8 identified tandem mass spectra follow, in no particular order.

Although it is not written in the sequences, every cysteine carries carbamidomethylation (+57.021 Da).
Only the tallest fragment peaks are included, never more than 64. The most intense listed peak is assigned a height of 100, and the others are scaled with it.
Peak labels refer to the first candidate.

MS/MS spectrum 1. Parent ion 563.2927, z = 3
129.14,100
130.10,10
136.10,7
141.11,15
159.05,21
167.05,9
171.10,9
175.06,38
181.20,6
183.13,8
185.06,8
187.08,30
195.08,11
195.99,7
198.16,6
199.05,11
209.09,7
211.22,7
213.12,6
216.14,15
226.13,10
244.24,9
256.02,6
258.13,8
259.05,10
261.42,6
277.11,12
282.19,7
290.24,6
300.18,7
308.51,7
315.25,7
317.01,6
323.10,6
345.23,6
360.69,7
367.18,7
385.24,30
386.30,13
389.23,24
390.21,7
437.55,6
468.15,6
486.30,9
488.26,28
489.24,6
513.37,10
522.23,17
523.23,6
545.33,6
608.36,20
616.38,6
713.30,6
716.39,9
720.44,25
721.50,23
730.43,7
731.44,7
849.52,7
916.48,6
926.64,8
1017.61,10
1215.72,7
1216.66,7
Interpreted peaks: {"a2": 159.05, "y1": 175.06, "b2": 187.08, "y3++": 195.08, "b3": 258.13, "y2": 290.24, "b4": 345.23, "y3": 389.23, "y3 13C": 390.21, "y4": 488.26, "y4 13C": 489.24, "y11++": 608.36, "y5": 616.38, "y6-NH3": 713.30, "y6": 730.43, "y8": 916.48, "y9": 1017.61, "y11": 1215.72}
Assignment: GEASKPTTADNKVVDR (confident, 99%)

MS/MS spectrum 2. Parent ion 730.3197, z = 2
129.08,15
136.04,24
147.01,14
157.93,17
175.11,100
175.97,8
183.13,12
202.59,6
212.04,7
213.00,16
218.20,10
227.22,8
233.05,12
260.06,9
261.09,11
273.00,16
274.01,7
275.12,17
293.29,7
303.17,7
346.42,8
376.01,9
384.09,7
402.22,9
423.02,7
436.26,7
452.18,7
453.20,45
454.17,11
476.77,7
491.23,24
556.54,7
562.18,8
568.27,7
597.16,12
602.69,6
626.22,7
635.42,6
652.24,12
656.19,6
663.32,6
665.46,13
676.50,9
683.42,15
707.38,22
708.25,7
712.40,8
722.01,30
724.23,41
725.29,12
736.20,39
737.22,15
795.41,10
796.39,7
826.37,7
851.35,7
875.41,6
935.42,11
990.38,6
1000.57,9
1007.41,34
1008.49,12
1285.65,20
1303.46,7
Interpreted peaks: {"a1": 129.08, "immonium Y": 136.04, "y1": 175.11, "y2-NH3": 273.00, "b2-NH3": 303.17, "y3-NH3": 436.26, "y3": 453.20, "y3 13C": 454.17, "y4": 568.27, "y11++": 652.24, "y5": 665.46, "b6-NH3": 707.38, "b6-NH3 13C": 708.25, "b6": 724.23, "b6 13C": 725.29, "y6": 736.20, "y6 13C": 737.22, "b7": 795.41, "y7": 851.35, "b8-NH3": 875.41, "b9-NH3": 990.38, "b9": 1007.41, "b9 13C": 1008.49, "b11": 1285.65, "y11": 1303.46}
Assignment: RYTMGDAPDYDR (confident, 99%)

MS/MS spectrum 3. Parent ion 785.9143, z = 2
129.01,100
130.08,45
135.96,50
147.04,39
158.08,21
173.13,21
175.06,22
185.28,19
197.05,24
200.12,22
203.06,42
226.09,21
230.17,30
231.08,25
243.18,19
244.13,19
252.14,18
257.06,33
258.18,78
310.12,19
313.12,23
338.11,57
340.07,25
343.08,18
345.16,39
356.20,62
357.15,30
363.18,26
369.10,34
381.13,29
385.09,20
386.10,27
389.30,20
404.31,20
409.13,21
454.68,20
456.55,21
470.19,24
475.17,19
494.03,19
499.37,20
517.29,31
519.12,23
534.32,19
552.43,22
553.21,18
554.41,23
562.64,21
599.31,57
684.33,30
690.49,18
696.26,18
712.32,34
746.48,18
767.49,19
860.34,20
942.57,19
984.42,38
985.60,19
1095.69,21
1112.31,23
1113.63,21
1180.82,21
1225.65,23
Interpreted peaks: {"y1-H2O": 129.01, "y1": 147.04, "y2-H2O": 257.06, "y2-NH3": 258.18, "b3-H2O": 338.11, "b3": 356.20, "b4": 470.19, "y4": 517.29, "b5": 599.31, "b6": 712.32, "y6": 746.48}
Assignment: AFHNELLTQLEQK (confident, 99%)

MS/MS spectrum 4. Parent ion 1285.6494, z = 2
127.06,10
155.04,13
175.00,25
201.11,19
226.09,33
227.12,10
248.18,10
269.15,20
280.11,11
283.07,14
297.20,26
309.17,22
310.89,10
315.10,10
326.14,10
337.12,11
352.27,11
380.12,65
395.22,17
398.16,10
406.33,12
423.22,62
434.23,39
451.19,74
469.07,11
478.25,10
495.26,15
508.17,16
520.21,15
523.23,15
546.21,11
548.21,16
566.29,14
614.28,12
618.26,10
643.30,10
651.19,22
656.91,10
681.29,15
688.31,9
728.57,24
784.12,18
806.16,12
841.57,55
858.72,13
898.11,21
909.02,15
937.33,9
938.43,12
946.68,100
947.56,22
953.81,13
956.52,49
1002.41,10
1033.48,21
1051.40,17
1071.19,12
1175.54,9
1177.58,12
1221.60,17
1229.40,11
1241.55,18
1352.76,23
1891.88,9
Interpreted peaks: {"y1": 175.00, "a2": 201.11, "b3": 326.14, "y3": 395.22, "y4": 508.17, "y6": 728.57, "y7": 841.57, "y17++": 898.11, "y8-H2O": 938.43, "y18++": 946.68, "y8": 956.52, "y11": 1241.55, "y12-NH3": 1352.76, "y18": 1891.88}
Assignment: DLPGPQAPPASGLQGLDDIGYIGYR (fairly confident, 90%)

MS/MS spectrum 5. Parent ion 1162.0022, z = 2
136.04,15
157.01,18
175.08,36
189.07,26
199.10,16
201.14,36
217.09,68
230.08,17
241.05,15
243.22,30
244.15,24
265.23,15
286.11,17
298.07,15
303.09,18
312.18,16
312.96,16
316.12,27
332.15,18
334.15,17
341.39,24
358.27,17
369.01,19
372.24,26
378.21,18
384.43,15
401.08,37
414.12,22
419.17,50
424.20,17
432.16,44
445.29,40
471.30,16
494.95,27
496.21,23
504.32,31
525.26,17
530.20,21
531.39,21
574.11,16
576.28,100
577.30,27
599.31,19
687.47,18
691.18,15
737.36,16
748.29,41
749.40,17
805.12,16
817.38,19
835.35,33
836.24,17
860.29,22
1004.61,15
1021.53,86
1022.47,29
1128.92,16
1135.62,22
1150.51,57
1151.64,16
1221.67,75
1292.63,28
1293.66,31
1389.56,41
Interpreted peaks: {"y1-H2O": 157.01, "y1": 175.08, "a2": 189.07, "b2-H2O": 199.10, "b2": 217.09, "b3-H2O": 286.11, "y3-NH3": 358.27, "b4-H2O": 401.08, "b4": 419.17, "y4": 432.16, "y6": 576.28, "y6 13C": 577.30, "y7": 691.18, "y8": 748.29, "y8 13C": 749.40, "y9-H2O": 817.38, "y9": 835.35, "y9 13C": 836.24, "y10": 1021.53, "y10 13C": 1022.47, "y11": 1150.51, "y11 13C": 1151.64, "y12": 1221.67, "y13": 1292.63, "y14": 1389.56}
Assignment: SESDLEESGPAAEWSGDGSGSLR (confident, 99%)

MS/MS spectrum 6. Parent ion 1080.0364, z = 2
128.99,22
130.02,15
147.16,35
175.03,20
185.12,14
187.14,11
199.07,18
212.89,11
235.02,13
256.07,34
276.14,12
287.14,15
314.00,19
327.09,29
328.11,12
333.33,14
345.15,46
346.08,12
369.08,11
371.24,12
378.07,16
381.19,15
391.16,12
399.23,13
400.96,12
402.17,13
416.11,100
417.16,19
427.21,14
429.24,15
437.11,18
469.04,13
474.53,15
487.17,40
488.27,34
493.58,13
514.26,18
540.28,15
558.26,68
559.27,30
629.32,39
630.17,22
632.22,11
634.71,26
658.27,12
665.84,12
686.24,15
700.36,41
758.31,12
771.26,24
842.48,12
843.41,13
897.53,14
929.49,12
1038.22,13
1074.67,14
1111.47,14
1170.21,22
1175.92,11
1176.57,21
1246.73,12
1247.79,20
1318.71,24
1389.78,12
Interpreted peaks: {"y1": 147.16, "b2": 187.14, "b3-H2O": 256.07, "b4-H2O": 327.09, "y3": 333.33, "b4": 345.15, "b5": 416.11, "b5 13C": 417.16, "y4-NH3": 429.24, "b6": 487.17, "b7-H2O": 540.28, "b7": 558.26, "b7 13C": 559.27, "b8": 629.32, "b9": 700.36, "b10": 771.26, "b11": 842.48, "y12": 1246.73}
Assignment: [Acetyl]-GSSAAAAAAAAAAAADSAQWLSVK (confident, 99%)

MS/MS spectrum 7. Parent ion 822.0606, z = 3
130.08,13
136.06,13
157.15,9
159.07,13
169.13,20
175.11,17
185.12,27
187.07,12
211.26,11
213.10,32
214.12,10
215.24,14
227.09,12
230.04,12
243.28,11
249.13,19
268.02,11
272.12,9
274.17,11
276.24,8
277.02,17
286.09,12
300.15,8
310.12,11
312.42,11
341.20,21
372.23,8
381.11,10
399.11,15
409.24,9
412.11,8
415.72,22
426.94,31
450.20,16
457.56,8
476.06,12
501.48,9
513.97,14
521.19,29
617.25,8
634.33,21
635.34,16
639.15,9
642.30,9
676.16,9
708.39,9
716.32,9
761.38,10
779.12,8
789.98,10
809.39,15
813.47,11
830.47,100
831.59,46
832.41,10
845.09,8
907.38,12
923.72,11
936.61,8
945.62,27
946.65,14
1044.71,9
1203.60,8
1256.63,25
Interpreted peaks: {"y1": 175.11, "b3 or y2-NH3": 286.09, "b8-H2O++": 372.23, "y7++": 415.72, "y3": 450.20, "y4": 521.19, "y5": 634.33, "b8": 761.38, "y7-NH3": 813.47, "y7": 830.47, "y7 13C": 831.59, "y17-H2O++": 936.61, "y17++ or y8": 945.62, "y11": 1256.63}
Assignment: ATISDSADCSLSPDVDPVLAFQR (fairly confident, 90%)

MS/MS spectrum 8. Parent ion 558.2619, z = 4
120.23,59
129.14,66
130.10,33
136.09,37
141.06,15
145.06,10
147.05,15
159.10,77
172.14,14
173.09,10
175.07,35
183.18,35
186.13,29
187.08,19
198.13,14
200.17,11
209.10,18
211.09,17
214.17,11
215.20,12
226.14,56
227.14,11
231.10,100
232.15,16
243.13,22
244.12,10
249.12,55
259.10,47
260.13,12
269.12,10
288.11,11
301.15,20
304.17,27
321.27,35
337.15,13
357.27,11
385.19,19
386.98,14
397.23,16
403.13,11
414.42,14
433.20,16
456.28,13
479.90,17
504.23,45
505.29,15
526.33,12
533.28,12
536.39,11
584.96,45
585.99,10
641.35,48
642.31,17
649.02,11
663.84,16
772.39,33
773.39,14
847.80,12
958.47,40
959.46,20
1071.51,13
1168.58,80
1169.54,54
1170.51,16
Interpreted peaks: {"immonium F": 120.23, "immonium W": 159.10, "y1": 175.07, "a2": 249.12, "b2-H2O": 259.10, "y2": 304.17, "y5++": 321.27, "b4-H2O": 403.13, "y3": 433.20, "y7++": 479.90, "y4": 504.23, "y4 13C": 505.29, "y13+++": 533.28, "y8++": 536.39, "y9++": 584.96, "y5": 641.35, "y5 13C": 642.31, "y10++": 649.02, "y6": 772.39, "y6 13C": 773.39, "y7": 958.47, "y7 13C": 959.46, "y8": 1071.51, "y9": 1168.58, "y9 13C": 1169.54}
Assignment: EFGSVNGENKPIWMHAEER (confident, 99%)

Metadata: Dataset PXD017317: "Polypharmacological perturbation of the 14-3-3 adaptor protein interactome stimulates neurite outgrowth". Species of origin: Rattus norvegicus. Enzyme used for proteolysis: trypsin. Instrument of acquisition: Orbitrap Fusion. Fragment masses are of low resolution, good to about 0.5 m/z.